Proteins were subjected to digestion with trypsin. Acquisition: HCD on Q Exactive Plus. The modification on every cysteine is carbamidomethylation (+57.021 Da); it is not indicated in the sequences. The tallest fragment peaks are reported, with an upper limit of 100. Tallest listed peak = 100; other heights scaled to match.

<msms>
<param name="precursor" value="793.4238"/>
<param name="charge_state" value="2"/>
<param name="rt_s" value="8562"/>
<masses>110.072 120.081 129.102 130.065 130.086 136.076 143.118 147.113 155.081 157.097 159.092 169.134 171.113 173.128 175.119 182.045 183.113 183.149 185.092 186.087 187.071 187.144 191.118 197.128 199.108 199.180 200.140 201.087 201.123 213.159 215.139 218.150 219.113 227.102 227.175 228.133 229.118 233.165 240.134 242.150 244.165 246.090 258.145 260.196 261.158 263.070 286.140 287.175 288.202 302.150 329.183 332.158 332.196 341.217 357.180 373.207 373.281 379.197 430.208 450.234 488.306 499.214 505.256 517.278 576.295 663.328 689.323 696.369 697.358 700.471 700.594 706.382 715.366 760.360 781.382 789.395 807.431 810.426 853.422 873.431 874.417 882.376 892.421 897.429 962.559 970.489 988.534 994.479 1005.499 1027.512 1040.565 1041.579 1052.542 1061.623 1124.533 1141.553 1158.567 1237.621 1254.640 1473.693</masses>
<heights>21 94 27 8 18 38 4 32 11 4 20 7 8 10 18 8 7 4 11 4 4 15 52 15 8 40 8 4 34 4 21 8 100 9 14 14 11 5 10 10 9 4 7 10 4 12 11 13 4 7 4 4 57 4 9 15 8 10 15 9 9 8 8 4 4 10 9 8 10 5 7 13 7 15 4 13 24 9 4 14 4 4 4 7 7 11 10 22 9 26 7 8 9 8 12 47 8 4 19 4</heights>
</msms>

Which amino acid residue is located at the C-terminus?
Residue: lysine (K).

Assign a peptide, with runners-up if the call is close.
AFLINGYTSMDLLK
Est. probability: 0.90

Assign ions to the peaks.
imm. F	120.081
y1-H2O	129.102
y1-NH3	130.086
imm. Y	136.076
y1	147.113
a2	191.118
int. LI-CO	199.180
int. IN-CO	200.140
int. DL-CO	201.123
b2	219.113
int. LI	227.175
int. IN	228.133
int. DL	229.118
int. FL-CO	233.165
y2	260.196
int. FL	261.158
b3	332.196
int. LIN	341.217
y3	373.281
y4	488.306
y9-H2O(2+)	505.256
y6	706.382
y7	807.431
y8	970.489
y9	1027.512
y10-NH3	1124.533
y10	1141.553
y11-NH3	1237.621
y11	1254.640

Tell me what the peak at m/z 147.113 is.
Peak m/z 147.113 -> y1: the last residue (K), charge 1+.

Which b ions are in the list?
b2 and b3.

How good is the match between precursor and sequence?
Calculated m/z 793.4184 implies an error of +6.9 ppm.